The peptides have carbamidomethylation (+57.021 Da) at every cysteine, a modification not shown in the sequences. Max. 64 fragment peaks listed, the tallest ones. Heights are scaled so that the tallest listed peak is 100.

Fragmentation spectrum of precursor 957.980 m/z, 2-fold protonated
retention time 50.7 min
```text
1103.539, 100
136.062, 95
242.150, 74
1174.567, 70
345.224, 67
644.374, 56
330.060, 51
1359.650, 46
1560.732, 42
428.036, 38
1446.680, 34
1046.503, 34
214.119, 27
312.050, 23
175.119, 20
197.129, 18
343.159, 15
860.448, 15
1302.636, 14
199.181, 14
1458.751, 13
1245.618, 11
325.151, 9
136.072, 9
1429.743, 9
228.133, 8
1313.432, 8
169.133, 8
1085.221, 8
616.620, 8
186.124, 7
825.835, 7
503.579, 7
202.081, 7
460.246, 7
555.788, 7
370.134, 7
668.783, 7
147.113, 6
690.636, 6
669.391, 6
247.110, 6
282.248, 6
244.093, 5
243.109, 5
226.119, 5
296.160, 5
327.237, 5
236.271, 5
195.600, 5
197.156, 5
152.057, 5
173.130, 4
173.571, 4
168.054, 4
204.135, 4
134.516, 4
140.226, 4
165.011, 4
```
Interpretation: AGLINSGGAAGGETDLADAVR (confidence 0.99)
Mods: none | Calculated monoisotopic mass: 1913.9443 Da | Cleavages seen: 14 of 20 | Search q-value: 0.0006 | Precursor neutral mass: 1913.945 Da | Residues whose order the peaks leave open: A1-L3, G12-E13, T14-D15, L16-A17, A19-V20
Marked peaks: 175.119 -> y1, 202.081 -> internal NS, 228.133 -> internal IN, 242.150 -> b3, 244.093 -> internal GGE, 345.224 -> y3, 460.246 -> y4, 644.374 -> y6, 860.448 -> y8, 1046.503 -> y10, 1103.539 -> y11, 1174.567 -> y12, 1245.618 -> y13, 1302.636 -> y14, 1359.650 -> y15, 1446.680 -> y16, 1560.732 -> y17

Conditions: Phosphopeptide enrichment by HAMMOC; proteomics LC-MS/MS processed with MaxQuant. Proteins were digested with trypsin.